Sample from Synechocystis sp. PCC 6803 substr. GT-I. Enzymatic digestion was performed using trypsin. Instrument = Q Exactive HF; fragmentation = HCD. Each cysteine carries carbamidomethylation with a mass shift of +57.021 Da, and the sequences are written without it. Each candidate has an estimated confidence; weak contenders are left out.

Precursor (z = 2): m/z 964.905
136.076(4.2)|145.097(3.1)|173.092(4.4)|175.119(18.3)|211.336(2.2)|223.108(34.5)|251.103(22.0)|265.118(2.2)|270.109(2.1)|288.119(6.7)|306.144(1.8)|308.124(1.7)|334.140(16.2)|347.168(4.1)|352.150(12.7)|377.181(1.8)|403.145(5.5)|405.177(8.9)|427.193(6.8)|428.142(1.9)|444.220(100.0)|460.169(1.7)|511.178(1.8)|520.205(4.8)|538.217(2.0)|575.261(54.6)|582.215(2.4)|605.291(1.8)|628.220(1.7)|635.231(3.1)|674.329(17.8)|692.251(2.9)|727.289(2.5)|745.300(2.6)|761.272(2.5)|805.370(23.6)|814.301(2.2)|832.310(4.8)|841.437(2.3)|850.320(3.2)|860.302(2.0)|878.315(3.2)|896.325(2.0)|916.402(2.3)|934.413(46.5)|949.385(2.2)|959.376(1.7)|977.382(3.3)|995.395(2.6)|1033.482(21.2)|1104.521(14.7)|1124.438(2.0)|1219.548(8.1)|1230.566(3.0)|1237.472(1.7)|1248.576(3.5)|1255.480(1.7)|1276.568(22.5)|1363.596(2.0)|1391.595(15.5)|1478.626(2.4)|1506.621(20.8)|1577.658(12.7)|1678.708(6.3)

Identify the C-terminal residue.
Residue: arginine (R).

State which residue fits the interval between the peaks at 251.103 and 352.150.
Spacing 101.047 -> threonine (T), residue mass 101.048.

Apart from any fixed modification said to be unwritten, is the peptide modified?
Yes, modified as follows: formylation on S8.

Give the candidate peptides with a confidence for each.
- SYTADDGS[Formyl]AVEMVMPGDR (high)

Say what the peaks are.
y1 at 175.119; y3 at 347.168; y4 at 444.220; y5 at 575.261; y6 at 674.329; y7 at 805.370; y8 at 934.413; y9 at 1033.482; y10 at 1104.521; y11 at 1219.548; y12 at 1276.568; y13 at 1391.595; y14 at 1506.621; y15 at 1577.658; y16 at 1678.708; b2 at 251.103; b3 at 352.150; b5 at 538.217; b9 at 896.325; b10 at 995.395; b11 at 1124.438; b12 at 1255.480; y4-NH3 at 427.193; y8-H2O at 916.402; y14-NH3++ at 745.300; b3-H2O at 334.140; b4-H2O at 405.177; b5-H2O at 520.205; b6-H2O at 635.231; b7-H2O at 692.251; b9-H2O at 878.315; b10-H2O at 977.382; b12-H2O at 1237.472; a2 at 223.108; TA-CO internal at 145.097; TA internal at 173.092; YT internal at 265.118; PGD internal at 270.109; TAD internal at 288.119; TADD internal at 403.145; imm Y at 136.076